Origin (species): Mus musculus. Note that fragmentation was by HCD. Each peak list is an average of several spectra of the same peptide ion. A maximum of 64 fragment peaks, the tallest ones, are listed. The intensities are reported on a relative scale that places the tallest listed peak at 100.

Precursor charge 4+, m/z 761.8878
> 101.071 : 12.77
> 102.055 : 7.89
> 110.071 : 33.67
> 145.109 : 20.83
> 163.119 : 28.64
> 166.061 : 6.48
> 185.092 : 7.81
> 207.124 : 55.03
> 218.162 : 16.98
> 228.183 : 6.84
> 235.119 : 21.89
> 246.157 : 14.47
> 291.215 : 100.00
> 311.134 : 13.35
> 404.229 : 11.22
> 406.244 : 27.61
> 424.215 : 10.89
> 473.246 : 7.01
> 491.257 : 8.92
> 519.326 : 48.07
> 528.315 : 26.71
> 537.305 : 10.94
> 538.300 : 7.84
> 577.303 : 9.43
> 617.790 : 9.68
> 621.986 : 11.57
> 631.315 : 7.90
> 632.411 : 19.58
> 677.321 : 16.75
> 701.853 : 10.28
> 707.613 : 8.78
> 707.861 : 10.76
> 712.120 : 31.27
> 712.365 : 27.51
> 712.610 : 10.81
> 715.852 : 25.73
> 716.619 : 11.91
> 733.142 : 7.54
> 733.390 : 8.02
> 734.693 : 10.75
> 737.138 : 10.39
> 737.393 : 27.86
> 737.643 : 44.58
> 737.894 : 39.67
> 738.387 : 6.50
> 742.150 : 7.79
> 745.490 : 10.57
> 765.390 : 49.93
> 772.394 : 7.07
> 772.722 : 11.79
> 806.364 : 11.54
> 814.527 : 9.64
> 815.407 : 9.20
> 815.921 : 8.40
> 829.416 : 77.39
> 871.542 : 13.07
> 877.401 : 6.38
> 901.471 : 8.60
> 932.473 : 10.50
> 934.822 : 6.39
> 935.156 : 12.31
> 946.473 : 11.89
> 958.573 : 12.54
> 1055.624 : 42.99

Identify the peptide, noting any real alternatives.
(itraq4)-TSASGEEANSRPVVQPHPSGS(ph)LIIDK(itraq4), fairly confident; (itraq4)-TSASGEEANSRPVVQPHPS(ph)GSLIIDK(itraq4), doubtful
Same sequence; the site is what is uncertain.

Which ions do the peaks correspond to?
| m/z | ion |
|---|---|
| 291.215 | y(1)+ |
| 406.244 | y(2)+ |
| 519.326 | y(3)+ |
| 632.411 | y(4)+ |
| 745.490 | y(5)+ |
| 577.303 | y(9)++ |
| 246.157 | b(1)+ |
| 404.229 | b(3)+ |
| 491.257 | b(4)+ |
| 677.321 | b(6)+ |
| 806.364 | b(7)+ |
| 877.401 | b(8)+ |
| 617.790 | b(11)++ |
| 715.852 | b(13)++ |
| 765.390 | b(14)++ |
| 829.416 | b(15)++ |
| 946.473 | b(17)++ |
| 631.315 | b(17)+++ |
| 871.542 | y(7)-H3PO4+ |
| 958.573 | y(8)-H3PO4+ |
| 1055.624 | y(9)-H3PO4+ |
| 528.315 | y(9)-H3PO4++ |
| 473.246 | b(4)-H2O+ |
| 218.162 | a(1)+ |
| 737.393 | prec-H3PO4++++ |
| 185.092 | int(PS) |
| 207.124 | int(PH-CO) |
| 235.119 | int(PH) |
| 101.071 | immonium Q |
| 102.055 | immonium E |
| 110.071 | immonium H |
| 145.109 | cleaved tag |
| 737.643 | prec-H3PO4++++ M+1 |
| 737.894 | prec-H3PO4++++ M+2 |

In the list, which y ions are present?
y1, y2, y3, y4, y5 and y9.

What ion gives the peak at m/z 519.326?
The peak at m/z 519.326 is assigned to y(3)+, which represents the last 3 residues (IDK), charge 1+.

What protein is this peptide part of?
PDZ and LIM domain protein 1 (Pdlim1, O70400), residues 165 to 190.